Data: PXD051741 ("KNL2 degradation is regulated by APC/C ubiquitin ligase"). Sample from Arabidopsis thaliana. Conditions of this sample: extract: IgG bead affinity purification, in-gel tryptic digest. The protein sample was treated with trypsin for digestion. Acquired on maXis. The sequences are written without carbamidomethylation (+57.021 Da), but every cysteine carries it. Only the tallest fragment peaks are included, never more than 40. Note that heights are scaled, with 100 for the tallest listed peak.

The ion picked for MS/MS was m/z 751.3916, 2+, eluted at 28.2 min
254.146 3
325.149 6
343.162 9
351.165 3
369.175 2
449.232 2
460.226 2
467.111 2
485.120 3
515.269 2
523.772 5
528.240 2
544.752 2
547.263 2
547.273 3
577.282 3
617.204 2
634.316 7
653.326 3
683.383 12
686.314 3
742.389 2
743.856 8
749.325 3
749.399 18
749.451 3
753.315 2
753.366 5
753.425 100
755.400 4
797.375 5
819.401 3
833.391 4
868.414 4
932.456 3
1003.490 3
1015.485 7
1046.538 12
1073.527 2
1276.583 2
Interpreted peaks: 683.383 is y6+, 1046.538 is y9+ +PEH, 523.772 is y9++, 343.162 is b3+ +ENV, 819.401 is b7+, 932.456 is y8-NH3+, 325.149 is b3-H2O+, 742.389 is precursor-H2O++
Candidate sequences:
1) ENVLPEHPPSVQR [90%]
Modified residues: none
Calculated monoisotopic mass: 1500.7685 Da
Precursor mass error: +0.1 ppm
Backbone bonds with an ion: 3 of 12
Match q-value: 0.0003
Residues whose order the peaks leave open: E1-V3, P5-H7, P8-R13